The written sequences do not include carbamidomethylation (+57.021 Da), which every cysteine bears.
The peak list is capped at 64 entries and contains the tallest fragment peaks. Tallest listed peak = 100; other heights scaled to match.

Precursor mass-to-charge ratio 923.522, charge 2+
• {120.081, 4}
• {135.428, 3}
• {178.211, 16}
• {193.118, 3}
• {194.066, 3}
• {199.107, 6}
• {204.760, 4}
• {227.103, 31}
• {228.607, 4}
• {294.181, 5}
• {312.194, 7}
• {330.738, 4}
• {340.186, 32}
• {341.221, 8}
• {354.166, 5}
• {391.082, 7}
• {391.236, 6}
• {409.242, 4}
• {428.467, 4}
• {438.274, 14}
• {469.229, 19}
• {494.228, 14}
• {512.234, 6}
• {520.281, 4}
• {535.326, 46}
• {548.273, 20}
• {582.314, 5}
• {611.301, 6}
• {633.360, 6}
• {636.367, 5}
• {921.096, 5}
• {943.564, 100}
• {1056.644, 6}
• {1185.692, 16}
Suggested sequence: [Gln->pyro-Glu]-QPLPEIELPPITPPPPK
Reliability: 99%
Mods: cyclisation to pyroglutamate on the N-terminus
Molecular formula: C89H140N18O24
Bonds covered: 7 of 16
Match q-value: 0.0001
From protein: phosphatidate phosphatase (LOC113496963, A0A7E5VVL8)
Position in protein: 966-982
Protein's organism: Trichoplusia ni
Order taken from the database: Q1-E5, P9-T12, P15-K17
Marked peaks:
• {120.081, 4} [?]
• {135.428, 3} [?]
• {178.211, 16} [?]
• {193.118, 3} [?]
• {194.066, 3} [?]
• {199.107, 6} [internal TP]
• {204.760, 4} [?]
• {227.103, 31} [internal PE]
• {228.607, 4} [?]
• {294.181, 5} [a3]
• {312.194, 7} [internal PIT]
• {330.738, 4} [?]
• {340.186, 32} [internal LPE]
• {341.221, 8} [y3]
• {354.166, 5} [?]
• {391.082, 7} [?]
• {391.236, 6} [?]
• {409.242, 4} [?]
• {428.467, 4} [?]
• {438.274, 14} [y4]
• {469.229, 19} [internal PEIE]
• {494.228, 14} [?]
• {512.234, 6} [?]
• {520.281, 4} [a5]
• {535.326, 46} [y5]
• {548.273, 20} [b5]
• {582.314, 5} [internal PEIEL]
• {611.301, 6} [?]
• {633.360, 6} [?]
• {636.367, 5} [?]
• {921.096, 5} [?]
• {943.564, 100} [y9]
• {1056.644, 6} [y10]
• {1185.692, 16} [y11]

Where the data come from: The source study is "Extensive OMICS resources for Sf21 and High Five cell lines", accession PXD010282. The study's record names Spodoptera frugiperda and Trichoplusia ni. Sample conditions: strain: High Five; material: cells; extract: tryptic peptides, high pH reversed-phase prefractionated; method: MaxQuant Andromeda peak list, HCD FTMS. Proteolytic enzyme: trypsin. Charge deconvolution was applied to those fragments whose charge was readable.